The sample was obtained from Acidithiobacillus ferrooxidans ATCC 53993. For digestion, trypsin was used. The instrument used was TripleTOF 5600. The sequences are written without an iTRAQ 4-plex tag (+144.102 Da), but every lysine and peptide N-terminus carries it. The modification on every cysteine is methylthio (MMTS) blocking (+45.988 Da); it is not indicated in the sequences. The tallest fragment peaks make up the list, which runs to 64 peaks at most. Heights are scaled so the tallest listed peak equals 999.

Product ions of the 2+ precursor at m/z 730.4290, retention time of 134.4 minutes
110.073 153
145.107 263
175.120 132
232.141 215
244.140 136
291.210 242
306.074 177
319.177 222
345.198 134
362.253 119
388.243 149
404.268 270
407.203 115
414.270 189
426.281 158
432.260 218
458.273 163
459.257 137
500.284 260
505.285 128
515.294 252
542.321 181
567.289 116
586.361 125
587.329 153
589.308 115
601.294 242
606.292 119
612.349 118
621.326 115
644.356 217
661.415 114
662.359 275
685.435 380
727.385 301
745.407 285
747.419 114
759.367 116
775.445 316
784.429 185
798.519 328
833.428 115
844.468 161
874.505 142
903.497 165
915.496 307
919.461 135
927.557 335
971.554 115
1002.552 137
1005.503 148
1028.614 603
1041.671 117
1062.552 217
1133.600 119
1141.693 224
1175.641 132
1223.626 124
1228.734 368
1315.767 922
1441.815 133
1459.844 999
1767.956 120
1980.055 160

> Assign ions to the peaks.
1028.61 = y9; 685.44 = y6; 1228.73 = b10; 927.56 = y8; 798.52 = y7; 775.45 = b6; 662.36 = b5; 404.27 = a3; 515.29 = b4-H2O; 1141.69 = y10; 319.18 = b2; 432.26 = b3; 232.14 = b1; 874.51 = b7; 1002.55 = b8; 175.12 = y1; 586.36 = y5

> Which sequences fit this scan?
SSLTEIVQIIGR (99%)